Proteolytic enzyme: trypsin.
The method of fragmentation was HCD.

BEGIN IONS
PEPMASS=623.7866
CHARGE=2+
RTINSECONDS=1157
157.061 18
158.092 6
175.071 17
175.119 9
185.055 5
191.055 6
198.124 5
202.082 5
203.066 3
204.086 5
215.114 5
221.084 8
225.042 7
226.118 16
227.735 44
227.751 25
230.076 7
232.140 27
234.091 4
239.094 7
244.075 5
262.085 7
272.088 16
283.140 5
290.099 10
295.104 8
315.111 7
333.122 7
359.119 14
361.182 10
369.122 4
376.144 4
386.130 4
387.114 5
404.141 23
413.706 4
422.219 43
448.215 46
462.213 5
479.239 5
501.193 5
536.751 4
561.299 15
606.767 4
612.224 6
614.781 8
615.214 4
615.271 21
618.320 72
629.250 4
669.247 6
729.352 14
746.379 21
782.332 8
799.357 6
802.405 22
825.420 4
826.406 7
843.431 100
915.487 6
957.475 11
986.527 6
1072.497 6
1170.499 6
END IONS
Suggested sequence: SSDNPQGLSEGR
Probability: 99%
Also possible: none close
Calculated monoisotopic mass: 1245.5586 Da
Precursor mass error: +0.1 ppm
Matched intensity: 75%
Bonds covered: 10 of 11
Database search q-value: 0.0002
Stretches of unproven order: none
Ion assignments: 157.061 [b2-H2O]; 158.092 [y1-NH3]; 175.071 [b2]; 175.119 [y1]; 185.055 [internal-SD-H2O]; 198.124 [internal-PQ-CO]; 202.082 [internal-DN-CO]; 203.066 [internal-SD]; 215.114 [y2-NH3]; 226.118 [internal-PQ]; 230.076 [internal-DN]; 232.140 [y2]; 272.088 [b3-H2O]; 283.140 [internal-PQG]; 290.099 [b3]; 361.182 [y3]; 376.144 [a4]; 386.130 [b4-H2O]; 387.114 [b4-NH3]; 404.141 [b4]; 413.706 [y8-NH3(2+)]; 422.219 [y8(2+)]; 448.215 [y4]; 479.239 [y9(2+)]; 501.193 [b5]; 536.751 [y10(2+)]; 561.299 [y5]; 612.224 [b6-NH3]; 614.781 [parent-H2O(2+)]; 615.271 [parent-NH3(2+)]; 618.320 [y6]; 629.250 [b6]; 669.247 [b7-NH3]; 729.352 [y7-NH3]; 746.379 [y7]; 782.332 [b8-NH3]; 799.357 [b8]; 825.420 [y8-H2O]; 826.406 [y8-NH3]; 843.431 [y8]; 957.475 [y9]; 1072.497 [y10]